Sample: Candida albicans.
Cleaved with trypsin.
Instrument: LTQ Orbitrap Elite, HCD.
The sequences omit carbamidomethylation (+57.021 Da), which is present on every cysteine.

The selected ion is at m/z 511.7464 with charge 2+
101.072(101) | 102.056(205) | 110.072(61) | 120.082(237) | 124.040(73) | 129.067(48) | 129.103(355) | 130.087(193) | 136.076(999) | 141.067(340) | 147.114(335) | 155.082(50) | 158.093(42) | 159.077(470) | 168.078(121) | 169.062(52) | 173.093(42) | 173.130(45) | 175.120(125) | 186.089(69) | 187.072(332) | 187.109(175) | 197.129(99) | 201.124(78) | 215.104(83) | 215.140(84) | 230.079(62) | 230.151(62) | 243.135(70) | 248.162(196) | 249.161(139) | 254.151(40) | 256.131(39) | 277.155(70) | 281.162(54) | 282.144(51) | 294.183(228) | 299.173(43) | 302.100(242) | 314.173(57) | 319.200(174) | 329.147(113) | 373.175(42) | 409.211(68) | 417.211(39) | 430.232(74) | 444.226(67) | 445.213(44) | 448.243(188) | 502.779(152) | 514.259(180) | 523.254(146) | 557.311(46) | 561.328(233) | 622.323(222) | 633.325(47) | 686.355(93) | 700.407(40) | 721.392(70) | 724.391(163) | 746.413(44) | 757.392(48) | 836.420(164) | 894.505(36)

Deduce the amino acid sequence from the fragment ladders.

Neutral precursor mass: 1021.478 Da, from m/z 511.7464 at charge 2+.

The y series goes from the C-terminus, and its starting value is water plus a proton (19.018):
y1 147.114: +128.096 = K
y2 294.183: +147.069 = F
y3 409.211: +115.028 = D
y4 523.254: +114.043 = N
y5 622.323: +99.069 = V
y6 721.392: +99.069 = V
y7 836.420: +115.028 = D
From the last y ion up to MH+: 186.07 = a gap (could be W, or A + D, or E + G, in either order)

The b ladder begins at 1.007 (a proton) and is read from the N-terminus:
b? 187.072: +186.065 = a gap (could be W, or A + D, or E + G, in either order)
b? 302.100: +115.028 = D

The steps fix {186.065}DVVNDFK, where a mass stands for residues that they leave open.

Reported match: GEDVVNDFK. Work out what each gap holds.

186.065 = GE (calculated 186.064)
The peptide's calculated mass is 1021.472 Da.

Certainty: almost certain
Peaks accounted for: 102.056 (imm. E), 120.082 (imm. F), 129.103 (y1-H2O), 130.087 (y1-NH3), 147.114 (y1), 159.077 (a2), 169.062 (b2-H2O), 187.072 (b2), 277.155 (y2-NH3), 294.183 (y2), 302.100 (b3), 314.173 (DVV internal), 329.147 (VND internal), 409.211 (y3), 523.254 (y4), 622.323 (y5), 721.392 (y6), 836.420 (y7)